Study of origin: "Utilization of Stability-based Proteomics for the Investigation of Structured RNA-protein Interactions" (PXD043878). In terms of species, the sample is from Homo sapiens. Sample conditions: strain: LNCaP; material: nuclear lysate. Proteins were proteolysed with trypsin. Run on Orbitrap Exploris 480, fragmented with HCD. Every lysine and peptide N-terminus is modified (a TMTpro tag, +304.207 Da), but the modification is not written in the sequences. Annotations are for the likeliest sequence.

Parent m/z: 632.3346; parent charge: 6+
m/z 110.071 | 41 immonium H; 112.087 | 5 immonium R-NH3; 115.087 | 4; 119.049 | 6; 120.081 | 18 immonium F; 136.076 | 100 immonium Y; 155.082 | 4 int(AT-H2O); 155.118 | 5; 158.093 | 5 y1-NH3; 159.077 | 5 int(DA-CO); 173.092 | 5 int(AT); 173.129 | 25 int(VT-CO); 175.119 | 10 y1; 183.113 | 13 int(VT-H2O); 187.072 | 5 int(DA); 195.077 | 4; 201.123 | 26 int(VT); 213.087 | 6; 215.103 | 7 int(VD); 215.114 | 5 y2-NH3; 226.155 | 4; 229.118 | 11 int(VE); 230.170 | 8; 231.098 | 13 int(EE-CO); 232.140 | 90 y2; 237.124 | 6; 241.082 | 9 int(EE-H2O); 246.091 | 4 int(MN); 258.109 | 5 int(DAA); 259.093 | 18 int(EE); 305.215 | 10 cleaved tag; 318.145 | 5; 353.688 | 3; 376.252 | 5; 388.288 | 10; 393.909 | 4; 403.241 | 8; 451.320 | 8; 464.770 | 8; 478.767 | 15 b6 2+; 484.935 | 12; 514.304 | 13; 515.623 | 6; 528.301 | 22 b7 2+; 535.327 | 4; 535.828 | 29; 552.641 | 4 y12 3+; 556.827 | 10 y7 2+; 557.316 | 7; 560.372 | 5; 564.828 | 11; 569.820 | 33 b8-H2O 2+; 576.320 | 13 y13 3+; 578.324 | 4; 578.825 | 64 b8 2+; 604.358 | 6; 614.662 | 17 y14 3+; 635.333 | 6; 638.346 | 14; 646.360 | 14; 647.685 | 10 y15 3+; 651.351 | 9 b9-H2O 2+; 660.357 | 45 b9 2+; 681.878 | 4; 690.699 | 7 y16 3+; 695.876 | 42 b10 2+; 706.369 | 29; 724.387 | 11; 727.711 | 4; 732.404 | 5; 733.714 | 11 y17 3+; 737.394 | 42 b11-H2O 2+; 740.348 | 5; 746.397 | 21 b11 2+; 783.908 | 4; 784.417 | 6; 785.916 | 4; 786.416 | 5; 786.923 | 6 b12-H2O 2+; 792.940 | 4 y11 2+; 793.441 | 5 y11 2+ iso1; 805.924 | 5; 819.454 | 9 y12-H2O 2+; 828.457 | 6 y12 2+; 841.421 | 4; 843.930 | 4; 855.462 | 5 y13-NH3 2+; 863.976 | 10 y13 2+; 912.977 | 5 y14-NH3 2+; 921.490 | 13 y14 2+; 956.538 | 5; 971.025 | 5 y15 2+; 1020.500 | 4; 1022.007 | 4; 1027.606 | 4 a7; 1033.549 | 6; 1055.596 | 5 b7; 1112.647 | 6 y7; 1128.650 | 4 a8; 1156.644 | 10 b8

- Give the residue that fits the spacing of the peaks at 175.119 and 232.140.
  The residue matching the gap of 57.021 is glycine (G), residue mass 57.021.

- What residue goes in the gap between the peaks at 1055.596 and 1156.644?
  The separation is 101.048, consistent with threonine (T) at residue mass 101.048.

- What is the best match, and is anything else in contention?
  1. SRGFGFVTYATVEEVDAAMNARPHKVDGR 99%